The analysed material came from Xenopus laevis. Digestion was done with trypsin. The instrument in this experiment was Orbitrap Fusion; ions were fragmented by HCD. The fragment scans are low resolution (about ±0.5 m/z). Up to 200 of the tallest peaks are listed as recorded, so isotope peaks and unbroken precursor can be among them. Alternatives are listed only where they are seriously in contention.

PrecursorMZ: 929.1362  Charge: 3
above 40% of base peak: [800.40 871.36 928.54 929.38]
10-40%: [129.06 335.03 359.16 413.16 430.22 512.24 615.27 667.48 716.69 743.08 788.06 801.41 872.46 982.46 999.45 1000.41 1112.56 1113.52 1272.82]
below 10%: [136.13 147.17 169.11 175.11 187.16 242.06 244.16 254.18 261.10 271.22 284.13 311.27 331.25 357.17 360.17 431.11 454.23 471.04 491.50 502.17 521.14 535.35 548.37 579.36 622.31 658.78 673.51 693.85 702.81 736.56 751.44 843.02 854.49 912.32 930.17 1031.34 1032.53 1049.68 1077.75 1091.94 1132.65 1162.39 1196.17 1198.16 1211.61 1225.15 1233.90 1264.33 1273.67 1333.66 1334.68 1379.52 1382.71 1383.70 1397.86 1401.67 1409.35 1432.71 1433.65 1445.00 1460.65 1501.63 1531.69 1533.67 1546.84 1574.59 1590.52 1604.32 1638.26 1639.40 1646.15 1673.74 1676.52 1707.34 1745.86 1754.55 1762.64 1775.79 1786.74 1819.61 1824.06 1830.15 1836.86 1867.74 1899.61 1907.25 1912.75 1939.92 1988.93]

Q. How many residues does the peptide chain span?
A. The peptide is 27 residues long.

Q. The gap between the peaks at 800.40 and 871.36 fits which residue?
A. Observed difference: 70.96. Matching residue: alanine (A). Residue mass: 71.04.

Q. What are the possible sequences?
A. AGIPADEVKEVYMGNVLQAGQGQAPSR, 99%

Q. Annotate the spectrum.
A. 871.36 = y9; 800.40 = y8; 999.45 = y10; 1112.56 = y11; 359.16 = y3; 1272.82 = y24(2+); 615.27 = y6; 1000.41 = y10 M+1; 872.46 = y9 M+1; 430.22 = y4; 129.06 = b2; 1113.52 = y11 M+1; 801.41 = y8 M+1; 788.06 = b15(2+); 982.46 = y10-17 or a10; 413.16 = y4-17; 843.02 = y24-18(3+) or y24-17(3+); 175.11 = y1; 242.06 = b3; 702.81 = b13(2+); 1382.71 = y14; 136.13 = imm(Y); 244.16 = y2-18; 1211.61 = y12; 431.11 = y4 M+1; 360.17 = y3 M+1; 1383.70 = y14 M+1; 1673.74 = b16; 1460.65 = b14; 1574.59 = b15; 1786.74 = b17; 1775.79 = y17

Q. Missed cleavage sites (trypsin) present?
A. n = 1; after K9.

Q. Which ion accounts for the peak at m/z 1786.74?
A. m/z 1786.74: b17, the first 17 residues (AGIPADEVKEVYMGNVL), charge 1+.